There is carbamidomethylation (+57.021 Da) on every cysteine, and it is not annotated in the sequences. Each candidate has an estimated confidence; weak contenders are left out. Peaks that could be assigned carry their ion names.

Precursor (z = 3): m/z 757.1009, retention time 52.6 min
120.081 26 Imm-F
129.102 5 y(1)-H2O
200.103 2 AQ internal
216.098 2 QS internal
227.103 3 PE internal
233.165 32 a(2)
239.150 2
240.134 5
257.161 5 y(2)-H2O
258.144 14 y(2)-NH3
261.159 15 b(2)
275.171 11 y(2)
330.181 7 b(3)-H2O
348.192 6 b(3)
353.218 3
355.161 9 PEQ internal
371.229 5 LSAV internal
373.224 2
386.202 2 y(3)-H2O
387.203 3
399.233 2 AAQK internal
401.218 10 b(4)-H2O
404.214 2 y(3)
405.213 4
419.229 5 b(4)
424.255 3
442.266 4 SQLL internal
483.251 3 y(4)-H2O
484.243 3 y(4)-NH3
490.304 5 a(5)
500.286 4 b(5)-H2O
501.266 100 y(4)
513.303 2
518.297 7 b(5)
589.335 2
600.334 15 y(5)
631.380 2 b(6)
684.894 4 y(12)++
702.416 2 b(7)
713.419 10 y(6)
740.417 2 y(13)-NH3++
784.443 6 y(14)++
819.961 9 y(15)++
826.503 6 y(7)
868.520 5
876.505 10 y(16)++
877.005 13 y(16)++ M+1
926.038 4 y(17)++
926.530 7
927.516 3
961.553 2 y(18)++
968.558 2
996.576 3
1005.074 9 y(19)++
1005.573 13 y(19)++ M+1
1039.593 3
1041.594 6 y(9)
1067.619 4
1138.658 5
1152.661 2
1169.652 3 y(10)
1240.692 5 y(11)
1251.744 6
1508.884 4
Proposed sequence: FLSAVLAAQKAQSQLLVPEQK
Confidence in the match: confident, 99%
Elemental formula: C103H173N27O30
Precursor error: -1.5 ppm
Protein match: Inositol polyphosphate 5-phosphatase OCRL (OCRL, Q01968)
Neutral mass: 2268.281 Da

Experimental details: The sample originates from Homo sapiens. Proteins were cut into peptides with trypsin. The fragments were produced by HCD.